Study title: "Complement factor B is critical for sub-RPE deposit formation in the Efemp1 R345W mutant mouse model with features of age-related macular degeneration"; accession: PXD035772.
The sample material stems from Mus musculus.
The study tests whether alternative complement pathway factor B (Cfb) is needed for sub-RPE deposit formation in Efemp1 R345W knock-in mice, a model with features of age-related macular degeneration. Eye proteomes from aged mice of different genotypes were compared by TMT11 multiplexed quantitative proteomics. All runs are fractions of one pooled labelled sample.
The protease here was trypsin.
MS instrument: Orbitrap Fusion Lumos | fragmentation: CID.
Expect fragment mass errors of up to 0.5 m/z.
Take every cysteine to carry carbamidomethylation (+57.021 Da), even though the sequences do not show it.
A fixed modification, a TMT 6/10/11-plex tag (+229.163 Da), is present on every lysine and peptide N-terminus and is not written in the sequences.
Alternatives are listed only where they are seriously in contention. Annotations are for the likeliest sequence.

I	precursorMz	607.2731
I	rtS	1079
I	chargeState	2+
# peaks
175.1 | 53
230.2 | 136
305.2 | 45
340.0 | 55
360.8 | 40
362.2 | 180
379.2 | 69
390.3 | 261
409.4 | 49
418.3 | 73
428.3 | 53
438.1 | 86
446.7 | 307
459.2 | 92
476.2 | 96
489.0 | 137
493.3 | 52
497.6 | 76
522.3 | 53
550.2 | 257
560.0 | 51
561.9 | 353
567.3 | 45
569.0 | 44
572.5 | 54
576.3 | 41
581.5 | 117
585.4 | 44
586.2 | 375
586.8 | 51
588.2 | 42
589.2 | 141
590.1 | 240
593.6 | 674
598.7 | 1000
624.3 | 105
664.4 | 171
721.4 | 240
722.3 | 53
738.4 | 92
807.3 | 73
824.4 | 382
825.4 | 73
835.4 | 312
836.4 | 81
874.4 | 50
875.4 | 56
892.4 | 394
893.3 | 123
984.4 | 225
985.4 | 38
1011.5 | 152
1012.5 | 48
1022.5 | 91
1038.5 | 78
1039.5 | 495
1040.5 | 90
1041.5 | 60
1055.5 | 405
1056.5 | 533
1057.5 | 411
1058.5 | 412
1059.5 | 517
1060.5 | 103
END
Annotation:
  175.1 y1+ +R
  379.2 y3+ +GF
  493.3 y4+ +N
  664.4 y6+ +GN
  824.4 y7+ +C
  390.3 b1+ +C
  550.2 b2+ +C
  721.4 b4+ +GN
  835.4 b5+ +N
  892.4 b6+ +G
  1039.5 b7+ +F
  305.2 y2-NH3+
  476.2 y4-NH3+
  589.2 b3-H2O+
  874.4 b6-H2O+
  875.4 b6-NH3+
  1022.5 b7-NH3+
  522.3 a2+
  1011.5 a7+
  362.2 a1+ or y3-NH3+
  598.7 precursor-H2O++
  722.3 b4+ 13C
  825.4 y7+ 13C
  836.4 b5+ 13C
  893.3 b6+ 13C
  1040.5 b7+ 13C
Peptide call: CCGNNGFR
Reliability: 99%
Not ruled out: none
Formula: C45[13C]4H77N16[15N]O15S2 | Monoisotopic mass: 1212.5331 Da | Explained intensity: 44% | Bonds covered: 6 of 7 | Protein match: Peripherin-2 (Prph2, P15499) | Residues: 165-172 | Species: Mus musculus | Measured neutral mass: 1212.532 Da | Order taken from the database: G3-N4